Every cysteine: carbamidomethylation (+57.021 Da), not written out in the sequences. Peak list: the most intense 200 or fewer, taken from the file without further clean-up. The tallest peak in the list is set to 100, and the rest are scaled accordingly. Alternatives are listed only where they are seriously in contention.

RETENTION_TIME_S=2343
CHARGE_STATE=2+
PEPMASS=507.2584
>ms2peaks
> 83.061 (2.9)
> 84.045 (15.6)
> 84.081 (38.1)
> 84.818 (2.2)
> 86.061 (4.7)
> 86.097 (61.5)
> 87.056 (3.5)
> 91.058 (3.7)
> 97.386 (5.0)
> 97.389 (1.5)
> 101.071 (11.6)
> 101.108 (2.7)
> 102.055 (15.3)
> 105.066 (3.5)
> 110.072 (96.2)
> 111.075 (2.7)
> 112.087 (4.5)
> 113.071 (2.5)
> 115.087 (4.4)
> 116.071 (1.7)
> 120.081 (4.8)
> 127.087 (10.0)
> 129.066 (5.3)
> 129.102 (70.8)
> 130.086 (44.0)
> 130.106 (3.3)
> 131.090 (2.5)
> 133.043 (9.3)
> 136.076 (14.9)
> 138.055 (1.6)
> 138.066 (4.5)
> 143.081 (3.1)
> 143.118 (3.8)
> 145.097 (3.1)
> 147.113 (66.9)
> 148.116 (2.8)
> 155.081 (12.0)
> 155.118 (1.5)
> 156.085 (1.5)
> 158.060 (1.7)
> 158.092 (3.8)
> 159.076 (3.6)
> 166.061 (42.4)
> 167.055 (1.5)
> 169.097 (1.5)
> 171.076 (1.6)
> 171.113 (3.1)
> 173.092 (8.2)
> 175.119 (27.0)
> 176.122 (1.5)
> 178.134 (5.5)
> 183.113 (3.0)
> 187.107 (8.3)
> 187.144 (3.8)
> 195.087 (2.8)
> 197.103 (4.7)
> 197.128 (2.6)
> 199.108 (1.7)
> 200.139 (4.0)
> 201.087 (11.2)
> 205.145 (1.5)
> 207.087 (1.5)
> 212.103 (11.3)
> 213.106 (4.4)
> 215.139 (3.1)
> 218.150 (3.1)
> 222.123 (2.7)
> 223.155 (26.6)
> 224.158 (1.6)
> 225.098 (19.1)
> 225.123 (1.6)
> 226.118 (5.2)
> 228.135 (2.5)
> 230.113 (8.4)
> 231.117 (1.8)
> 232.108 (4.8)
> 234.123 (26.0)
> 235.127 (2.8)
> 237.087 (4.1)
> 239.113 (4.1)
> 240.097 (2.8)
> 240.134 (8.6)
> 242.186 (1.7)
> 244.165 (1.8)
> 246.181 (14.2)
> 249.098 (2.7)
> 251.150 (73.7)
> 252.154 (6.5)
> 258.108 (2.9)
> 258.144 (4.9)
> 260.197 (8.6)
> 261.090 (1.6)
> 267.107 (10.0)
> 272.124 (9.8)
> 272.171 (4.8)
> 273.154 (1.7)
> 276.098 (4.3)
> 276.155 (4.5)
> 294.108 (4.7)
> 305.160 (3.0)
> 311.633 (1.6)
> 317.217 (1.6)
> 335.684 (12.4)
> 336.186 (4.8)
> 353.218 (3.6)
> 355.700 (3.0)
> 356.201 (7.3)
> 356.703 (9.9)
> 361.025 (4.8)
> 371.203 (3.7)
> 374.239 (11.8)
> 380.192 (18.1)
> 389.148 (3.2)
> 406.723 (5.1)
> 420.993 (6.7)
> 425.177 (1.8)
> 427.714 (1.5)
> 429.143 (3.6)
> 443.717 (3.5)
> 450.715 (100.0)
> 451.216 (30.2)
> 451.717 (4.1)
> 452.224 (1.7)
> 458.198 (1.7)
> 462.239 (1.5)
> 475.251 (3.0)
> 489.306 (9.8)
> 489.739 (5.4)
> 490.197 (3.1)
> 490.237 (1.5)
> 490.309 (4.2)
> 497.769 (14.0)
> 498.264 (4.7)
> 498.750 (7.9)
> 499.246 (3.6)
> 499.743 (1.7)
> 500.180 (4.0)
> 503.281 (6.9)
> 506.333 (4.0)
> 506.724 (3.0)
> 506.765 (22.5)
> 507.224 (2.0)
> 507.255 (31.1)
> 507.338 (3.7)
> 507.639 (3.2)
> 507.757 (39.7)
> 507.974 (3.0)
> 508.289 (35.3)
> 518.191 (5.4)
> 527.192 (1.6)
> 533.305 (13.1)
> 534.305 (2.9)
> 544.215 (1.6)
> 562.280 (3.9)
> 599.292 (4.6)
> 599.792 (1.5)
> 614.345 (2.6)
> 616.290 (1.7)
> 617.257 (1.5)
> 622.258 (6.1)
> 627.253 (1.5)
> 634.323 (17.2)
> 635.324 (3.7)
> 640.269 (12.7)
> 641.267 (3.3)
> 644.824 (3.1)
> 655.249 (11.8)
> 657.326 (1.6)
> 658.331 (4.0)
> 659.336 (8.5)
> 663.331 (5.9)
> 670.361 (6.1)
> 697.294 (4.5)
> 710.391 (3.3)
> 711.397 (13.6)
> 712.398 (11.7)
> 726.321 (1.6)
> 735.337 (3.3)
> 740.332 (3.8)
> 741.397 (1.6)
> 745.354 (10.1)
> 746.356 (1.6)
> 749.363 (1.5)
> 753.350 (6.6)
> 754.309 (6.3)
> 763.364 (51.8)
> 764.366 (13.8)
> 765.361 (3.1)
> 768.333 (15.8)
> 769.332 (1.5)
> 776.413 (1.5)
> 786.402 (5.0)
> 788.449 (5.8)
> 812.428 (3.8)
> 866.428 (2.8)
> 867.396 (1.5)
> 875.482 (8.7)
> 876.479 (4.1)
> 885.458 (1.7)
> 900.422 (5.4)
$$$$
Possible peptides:
- LHEMEGAVK: near certain, 99%
Molecular formula: C43H72N12O14S
Error: +1.1 ppm
Cleavages seen: 8 of 8
Observed mass: 1012.502 Da
Order not fixed by the main ion series: none
Peaks accounted for: 450.715: y(8)²⁺, 110.072: imm(H), 251.150: b(2), 129.102: y(1)-H2O, 147.113: y(1), 86.097: imm(L/I), 763.364: y(7), 130.086: y(1)-NH3, 84.081: imm(K-NH3), 507.255: precursor²⁺, 451.216: y(8)²⁺+i, 223.155: a(2), 380.192: b(3), 634.323: y(6), 768.333: b(7), 84.045: imm(E-H2O), 102.055: imm(E), 246.181: y(2), 764.366: y(7)+i, 640.269: b(5), 374.239: y(4), 101.071: internal GA-CO, 745.354: y(7)-H2O, 267.107: internal HE, 503.281: y(5), 252.154: b(2)+i, 622.258: b(5)-H2O, 900.422: y(8), 129.066: internal GA, 697.294: b(6), 451.717: y(8)²⁺+2i, 239.113: internal HE-CO, 143.118: internal AV-CO, 635.324: y(6)+i, 641.267: b(5)+i, 130.106: y(1)-H2O+i, 389.148: internal MEGA, 171.113: internal AV, 258.108: internal EGA, 148.116: y(1)+i, 240.097: internal EGA-H2O, 111.075: imm(H)+i, 249.098: internal HE-H2O, 101.108: imm(K), 131.090: y(1)-NH3+i, 228.135: internal GAV, 317.217: y(3), 224.158: a(2)+i, 311.633: b(5)-H2O²⁺, 261.090: internal EM, 527.192: internal HEME, 746.356: y(7)-H2O+i, 769.332: b(7)+i, 867.396: b(8)

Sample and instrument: Species sampled: Homo sapiens. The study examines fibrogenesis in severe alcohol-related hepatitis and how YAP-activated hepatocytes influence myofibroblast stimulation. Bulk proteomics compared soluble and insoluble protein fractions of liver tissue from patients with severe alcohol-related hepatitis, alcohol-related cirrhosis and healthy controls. enzyme=trypsin. Instrument used: Q Exactive Plus. Fragmentation used: HCD.